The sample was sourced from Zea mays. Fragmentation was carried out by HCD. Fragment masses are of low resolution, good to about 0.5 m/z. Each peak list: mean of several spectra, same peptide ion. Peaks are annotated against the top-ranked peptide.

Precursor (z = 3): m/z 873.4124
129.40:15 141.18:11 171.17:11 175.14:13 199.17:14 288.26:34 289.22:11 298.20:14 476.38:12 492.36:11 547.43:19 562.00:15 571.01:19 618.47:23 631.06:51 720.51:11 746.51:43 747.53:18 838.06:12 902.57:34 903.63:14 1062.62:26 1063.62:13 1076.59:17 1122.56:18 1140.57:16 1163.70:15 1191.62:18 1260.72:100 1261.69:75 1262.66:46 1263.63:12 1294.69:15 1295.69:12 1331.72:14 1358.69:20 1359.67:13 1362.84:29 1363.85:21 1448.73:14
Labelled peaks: 175.14 (y1); 476.38 (y4); 547.43 (y5); 571.01 (b10++); 618.47 (y6); 631.06 (y12++); 746.51 (y7); 747.53 (y7 isotope); 902.57 (y9); 903.63 (y9 isotope); 1062.62 (y10); 1063.62 (y10 isotope); 1122.56 (b10-H2O or b21++); 1140.57 (b10); 1163.70 (y11); 1260.72 (y12); 1261.69 (y12 isotope); 1331.72 (y13); 1358.69 (b12); 1359.67 (b12 isotope)
Rank 1: KPM(+15.99)ESSFTDTFAPTC(+57.02)GVQAATLSR, probability 0.99
Theoretical neutral mass: 2617.2152 Da | Intensity explained: 62% | Backbone bonds with an ion: 11 of 23 | Residues whose order the peaks leave open: K1-T10, G16-V17, T21-S23